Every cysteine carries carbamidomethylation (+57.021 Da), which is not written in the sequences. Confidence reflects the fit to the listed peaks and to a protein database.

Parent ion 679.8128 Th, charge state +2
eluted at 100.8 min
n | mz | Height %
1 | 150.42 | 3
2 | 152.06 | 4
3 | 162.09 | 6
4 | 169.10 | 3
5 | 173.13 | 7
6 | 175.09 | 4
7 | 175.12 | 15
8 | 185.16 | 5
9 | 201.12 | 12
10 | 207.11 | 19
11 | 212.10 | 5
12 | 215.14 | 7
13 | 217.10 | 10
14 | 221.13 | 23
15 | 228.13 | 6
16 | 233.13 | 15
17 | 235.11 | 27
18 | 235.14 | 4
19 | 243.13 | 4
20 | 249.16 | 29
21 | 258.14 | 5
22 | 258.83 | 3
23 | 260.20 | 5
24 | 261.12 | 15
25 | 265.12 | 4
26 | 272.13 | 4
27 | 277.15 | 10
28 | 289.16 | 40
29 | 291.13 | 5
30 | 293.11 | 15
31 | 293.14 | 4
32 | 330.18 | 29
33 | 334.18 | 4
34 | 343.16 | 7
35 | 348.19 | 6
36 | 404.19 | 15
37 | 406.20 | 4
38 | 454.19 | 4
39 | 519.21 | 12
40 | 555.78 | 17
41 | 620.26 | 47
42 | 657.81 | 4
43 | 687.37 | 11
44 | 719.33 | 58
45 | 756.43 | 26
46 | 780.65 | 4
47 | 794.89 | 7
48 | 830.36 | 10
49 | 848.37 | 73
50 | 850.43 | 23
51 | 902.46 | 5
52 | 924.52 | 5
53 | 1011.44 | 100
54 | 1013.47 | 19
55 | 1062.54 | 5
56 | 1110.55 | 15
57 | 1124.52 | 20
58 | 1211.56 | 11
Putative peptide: FSIYEVTDDNR
Confidence in the match: 0.99
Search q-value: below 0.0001
Organism: Aquifex aeolicus
Measured neutral mass: 1357.611 Da
Identified fragments: 173.13 int(SI-CO); 175.12 y1; 201.12 int(SI); 207.11 a2; 217.10 b2-H2O; 235.11 b2; 249.16 int(IY-CO); 272.13 y2-NH3; 277.15 int(IY); 289.16 y2; 293.11 int(YE); 330.18 b3-H2O; 348.19 b3; 404.19 y3; 406.20 int(IYE); 519.21 y4; 620.26 y5; 719.33 y6; 830.36 y7-H2O; 848.37 y7; 1011.44 y8; 1124.52 y9; 1211.56 y10

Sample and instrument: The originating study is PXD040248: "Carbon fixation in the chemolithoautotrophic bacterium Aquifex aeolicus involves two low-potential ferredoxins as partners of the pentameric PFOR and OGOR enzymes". The analysed material came from Aquifex aeolicus. Experimental condition: strain: VF5; material: cells; medium: SME mineral medium with thiosulfate under H2/CO2; time: late exponential phase; extract: total protein extract (5% SDS), S-Trap digestion. The proteins were cleaved with trypsin. MS/MS on Q Exactive, fragmentation by HCD.